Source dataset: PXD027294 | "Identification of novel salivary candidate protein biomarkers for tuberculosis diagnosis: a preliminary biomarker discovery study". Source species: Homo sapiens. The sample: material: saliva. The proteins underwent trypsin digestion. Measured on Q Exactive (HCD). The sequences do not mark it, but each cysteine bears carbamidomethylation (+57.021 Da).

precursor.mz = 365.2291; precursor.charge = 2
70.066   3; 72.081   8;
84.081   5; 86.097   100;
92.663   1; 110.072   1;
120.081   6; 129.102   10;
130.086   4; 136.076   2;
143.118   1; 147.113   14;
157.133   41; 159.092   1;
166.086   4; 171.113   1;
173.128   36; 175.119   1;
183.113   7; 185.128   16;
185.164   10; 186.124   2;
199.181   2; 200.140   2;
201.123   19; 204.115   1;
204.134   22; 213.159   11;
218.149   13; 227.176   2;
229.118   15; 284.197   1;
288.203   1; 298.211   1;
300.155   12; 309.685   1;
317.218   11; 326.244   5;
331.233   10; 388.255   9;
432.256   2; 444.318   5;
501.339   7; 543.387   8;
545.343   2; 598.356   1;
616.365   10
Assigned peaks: {"84.08": "imm K-NH3", "86.10": "imm L/I", "129.10": "y1-H2O+", "130.09": "y1-NH3+", "143.12": "internal LG-CO", "147.11": "y1+", "157.13": "internal LA-CO", "171.11": "internal LG", "185.13": "internal LA", "186.12": "y2-H2O+", "201.12": "a2+", "204.13": "y2+", "229.12": "b2+", "298.21": "internal LAL", "300.16": "internal DLA", "317.22": "y3+", "388.26": "y4+", "501.34": "y5+", "598.36": "y6-H2O+", "616.37": "y6+"}
Peptide candidates:
  LDLALGK [secure]
Chemical formula: C33H60N8O10
Calculated mass: 728.4432 Da
Error: +0.6 ppm
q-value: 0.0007
Neutral mass: 728.444 Da
Cleavage: one end was not made by the enzyme